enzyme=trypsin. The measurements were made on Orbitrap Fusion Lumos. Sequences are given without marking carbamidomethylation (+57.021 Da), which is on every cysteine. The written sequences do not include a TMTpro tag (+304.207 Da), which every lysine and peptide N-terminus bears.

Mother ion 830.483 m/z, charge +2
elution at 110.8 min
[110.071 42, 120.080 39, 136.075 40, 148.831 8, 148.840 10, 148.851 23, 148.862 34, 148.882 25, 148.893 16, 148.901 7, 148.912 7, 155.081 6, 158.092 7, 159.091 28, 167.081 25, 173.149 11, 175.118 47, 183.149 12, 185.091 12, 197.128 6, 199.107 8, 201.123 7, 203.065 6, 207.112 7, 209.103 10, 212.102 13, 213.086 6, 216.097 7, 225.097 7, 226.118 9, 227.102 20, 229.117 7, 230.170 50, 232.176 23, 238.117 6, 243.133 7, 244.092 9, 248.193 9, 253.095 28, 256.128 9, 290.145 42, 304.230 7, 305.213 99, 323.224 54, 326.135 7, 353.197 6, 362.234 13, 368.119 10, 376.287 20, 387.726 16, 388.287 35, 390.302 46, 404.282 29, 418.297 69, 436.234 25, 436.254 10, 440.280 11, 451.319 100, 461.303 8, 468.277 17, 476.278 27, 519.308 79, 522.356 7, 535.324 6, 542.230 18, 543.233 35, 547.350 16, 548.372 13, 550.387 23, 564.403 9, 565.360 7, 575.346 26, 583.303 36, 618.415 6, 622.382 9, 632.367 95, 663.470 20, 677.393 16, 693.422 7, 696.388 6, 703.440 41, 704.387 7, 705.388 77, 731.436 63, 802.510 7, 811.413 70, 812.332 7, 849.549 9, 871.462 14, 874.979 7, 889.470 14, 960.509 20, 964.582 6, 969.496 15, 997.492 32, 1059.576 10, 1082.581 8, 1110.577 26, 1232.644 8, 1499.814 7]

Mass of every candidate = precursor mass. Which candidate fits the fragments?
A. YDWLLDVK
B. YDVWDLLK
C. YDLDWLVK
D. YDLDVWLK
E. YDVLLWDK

Chosen: C (YDLDWLVK). The number of matched b and y ions is 5 for A, 4 for B, 11 for C, 8 for D and 3 for E.

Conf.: 0.99
Peak assignments: y1 = 451.319 | y2 = 550.387 | y3 = 663.470 | y4 = 849.549 | y5 = 964.582 | b1 = 468.277 | b2 = 583.303 | b3 = 696.388 | b4 = 811.413 | b5 = 997.492 | b6 = 1110.577 | a1 = 440.280 | a5 = 969.496 | a6 = 1082.581 | Y immonium = 136.075 | W immonium = 159.091 | cleaved tag = 305.213